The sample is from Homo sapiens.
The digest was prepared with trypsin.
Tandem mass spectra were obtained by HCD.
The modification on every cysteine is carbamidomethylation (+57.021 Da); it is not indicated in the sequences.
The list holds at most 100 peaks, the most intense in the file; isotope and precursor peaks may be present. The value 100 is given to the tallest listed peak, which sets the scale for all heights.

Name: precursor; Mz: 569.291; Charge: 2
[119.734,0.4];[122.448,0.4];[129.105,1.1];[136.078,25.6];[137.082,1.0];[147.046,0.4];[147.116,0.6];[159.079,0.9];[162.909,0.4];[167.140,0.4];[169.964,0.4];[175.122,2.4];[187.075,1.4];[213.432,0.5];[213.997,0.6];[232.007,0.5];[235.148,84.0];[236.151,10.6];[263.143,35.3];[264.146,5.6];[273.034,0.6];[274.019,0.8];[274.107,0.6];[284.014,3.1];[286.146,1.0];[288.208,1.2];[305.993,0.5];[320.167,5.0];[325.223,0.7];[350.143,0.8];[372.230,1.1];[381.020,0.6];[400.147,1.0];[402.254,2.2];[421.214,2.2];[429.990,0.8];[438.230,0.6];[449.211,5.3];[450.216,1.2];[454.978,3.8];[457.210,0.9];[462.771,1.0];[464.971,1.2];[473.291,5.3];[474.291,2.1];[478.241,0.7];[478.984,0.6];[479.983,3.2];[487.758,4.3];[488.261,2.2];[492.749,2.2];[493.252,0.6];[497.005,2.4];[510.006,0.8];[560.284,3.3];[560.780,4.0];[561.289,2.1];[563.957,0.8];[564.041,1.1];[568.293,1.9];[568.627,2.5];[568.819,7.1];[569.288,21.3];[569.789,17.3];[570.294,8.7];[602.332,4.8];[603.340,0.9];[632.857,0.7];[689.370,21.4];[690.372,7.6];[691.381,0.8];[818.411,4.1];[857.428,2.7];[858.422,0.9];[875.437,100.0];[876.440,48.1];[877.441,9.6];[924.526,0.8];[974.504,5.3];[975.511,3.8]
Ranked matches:
1. YVGESEANIR, strong, 90%
Mods: none; Theoretical neutral mass: 1136.5462 Da; Intensity explained: 90%; Backbone bonds with an ion: 9 of 9; Measured neutral mass: 1136.567 Da; Order not fixed by the main ion series: none
Labelled peaks:
Imm-Y 136.078
Imm-Y iso1 137.082
GE-CO internal 159.079
y1 175.122
GE internal 187.075
a2 235.148
a2 iso1 236.151
b2 263.143
b2 iso1 264.146
GES internal 274.107
VGE internal 286.146
y2 288.208
b3 320.167
y3 402.254
a4 421.214
b4 449.211
b4 iso1 450.216
y4 473.291
y4 iso1 474.291
y9++ 487.758
y9++ iso1 488.261
precursor-H2O++ 560.284
precursor-NH3++ 560.780
precursor++ 569.288
precursor++ iso1 569.789
precursor++ iso2 570.294
y5 602.332
y5 iso1 603.340
y6 689.370
y6 iso1 690.372
y6 iso2 691.381
y7 818.411
y8-H2O 857.428
y8 875.437
y8 iso1 876.440
y8 iso2 877.441
y9 974.504
y9 iso1 975.511